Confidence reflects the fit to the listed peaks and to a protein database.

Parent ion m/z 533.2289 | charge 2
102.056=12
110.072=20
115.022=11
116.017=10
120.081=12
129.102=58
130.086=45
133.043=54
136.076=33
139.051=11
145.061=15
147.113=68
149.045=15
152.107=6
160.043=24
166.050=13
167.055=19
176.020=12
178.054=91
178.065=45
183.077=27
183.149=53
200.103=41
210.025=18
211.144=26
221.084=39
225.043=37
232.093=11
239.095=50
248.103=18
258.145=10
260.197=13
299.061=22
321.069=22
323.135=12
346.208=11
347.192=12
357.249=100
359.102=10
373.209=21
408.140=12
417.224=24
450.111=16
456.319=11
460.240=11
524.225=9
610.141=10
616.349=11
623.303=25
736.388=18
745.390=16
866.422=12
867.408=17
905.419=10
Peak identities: y1 at 147.113; y2 at 260.197; y3 at 357.249; y4 at 456.319; y5 at 616.349; y6 at 745.390; y7 at 905.419; b2 at 321.069; b3 at 450.111; b4 at 610.141; y1-H2O at 129.102; y1-NH3 at 130.086; a1 at 133.043; p-H2O^2+ at 524.225; imm(E) at 102.056
Top hit: C[+57.0215]C[+57.0215]EC[+57.0215]VPIK
Est. probability: 99%
Next best: none
Mods: carbamidomethylation on C1, carbamidomethylation on C2 and carbamidomethylation on C4
Formula: C42H72N12O14S3
Calculated mass: 1064.4453 Da
Error: -1.9 ppm
Bonds covered: 7 of 7
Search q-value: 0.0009
Residues whose order the peaks leave open: none

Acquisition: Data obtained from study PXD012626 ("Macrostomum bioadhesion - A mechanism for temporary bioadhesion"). The sample was taken from Macrostomum lignano. Conditions of this sample: strain: DV1; material: adhesive footprints. enzyme=trypsin. Fragmentation: HCD; instrument: Q Exactive.